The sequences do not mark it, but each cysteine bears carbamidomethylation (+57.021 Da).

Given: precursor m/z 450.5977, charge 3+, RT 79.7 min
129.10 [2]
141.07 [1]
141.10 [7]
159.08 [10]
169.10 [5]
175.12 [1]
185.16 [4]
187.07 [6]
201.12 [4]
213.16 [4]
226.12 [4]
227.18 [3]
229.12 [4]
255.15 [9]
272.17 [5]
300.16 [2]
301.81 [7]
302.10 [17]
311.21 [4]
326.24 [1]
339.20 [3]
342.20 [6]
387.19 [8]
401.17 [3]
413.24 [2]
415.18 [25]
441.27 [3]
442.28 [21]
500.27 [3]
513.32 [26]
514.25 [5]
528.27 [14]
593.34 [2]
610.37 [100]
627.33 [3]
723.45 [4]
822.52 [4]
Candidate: DADIIVIPAGIPR, very strong
Mods: none | Cleavages seen: 10 of 12 | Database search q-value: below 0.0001 | Protein: Malate dehydrogenase (SMACR_07106, A0A8S8ZPP0) | Position in protein: 70-82 | Protein's organism: Sordaria macrospora | Stretches of unproven order: D1-A2, G10-I11
Interpreted peaks: {"y(1)": 175.12, "y(2)": 272.17, "y(4)": 442.28, "y(5)": 513.32, "y(6)": 610.37, "y(7)": 723.45, "y(8)": 822.52, "b(2)": 187.07, "b(3)": 302.10, "b(4)": 415.18, "b(5)": 528.27, "b(6)": 627.33, "y(2)-NH3": 255.15, "y(6)-NH3": 593.34, "a(2)": 159.08, "a(4)": 387.19, "a(5)": 500.27, "int. PA-CO": 141.10, "int. PA": 169.10, "int. IV-CO": 185.16, "int. DI-CO": 201.12, "int. IV": 213.16, "int. PAG": 226.12, "int. II": 227.18, "int. DI": 229.12, "int. ADI": 300.16, "int. IIV": 326.24, "int. IPAG": 339.20, "int. DII": 342.20, "int. ADII": 413.24, "int. DIIV": 441.27}

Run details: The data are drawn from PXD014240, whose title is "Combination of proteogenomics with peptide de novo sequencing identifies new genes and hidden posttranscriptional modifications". Sample origin: Sordaria macrospora. The sample: strain: R19027 (wild type); genotype: wild type; genome: PRJNA391581; material: mycelium; time: 7 days; medium: BMM liquid medium; method: trypsin digestion, pH 8. Digestion: trypsin.